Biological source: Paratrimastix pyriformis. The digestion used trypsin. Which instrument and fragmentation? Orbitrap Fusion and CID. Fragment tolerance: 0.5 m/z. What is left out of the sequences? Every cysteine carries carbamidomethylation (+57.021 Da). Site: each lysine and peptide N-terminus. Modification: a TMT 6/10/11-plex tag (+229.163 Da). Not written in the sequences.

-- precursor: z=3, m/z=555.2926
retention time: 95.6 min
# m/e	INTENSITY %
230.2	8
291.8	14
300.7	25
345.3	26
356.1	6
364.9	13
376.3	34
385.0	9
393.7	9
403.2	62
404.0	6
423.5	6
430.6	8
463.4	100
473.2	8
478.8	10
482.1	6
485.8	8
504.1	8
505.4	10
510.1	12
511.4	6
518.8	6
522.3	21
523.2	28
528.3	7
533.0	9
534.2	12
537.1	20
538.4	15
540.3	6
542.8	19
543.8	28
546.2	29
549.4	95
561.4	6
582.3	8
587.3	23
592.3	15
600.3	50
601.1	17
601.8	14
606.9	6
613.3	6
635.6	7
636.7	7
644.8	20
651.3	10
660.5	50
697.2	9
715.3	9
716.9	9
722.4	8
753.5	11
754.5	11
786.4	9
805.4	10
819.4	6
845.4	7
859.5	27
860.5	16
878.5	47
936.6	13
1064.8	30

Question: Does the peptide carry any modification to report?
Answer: No.

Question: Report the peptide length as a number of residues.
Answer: The peptide has 9 residues.

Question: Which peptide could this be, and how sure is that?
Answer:
#1 DPWSYWHSK [99%]

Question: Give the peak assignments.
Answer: y_3++ (300.7), b_1 (345.3), y_1 (376.3), y_4++ (393.7), y_2 (463.4), y_6++ (518.8), b_6++ (533.0), precursor-H2O+++ (549.4), b_7-H2O++ (592.3), y_3 or a_3 (600.3), b_8++ (644.8), y_8++ (660.5), b_4 (715.3), y_4 (786.4), b_5 (878.5)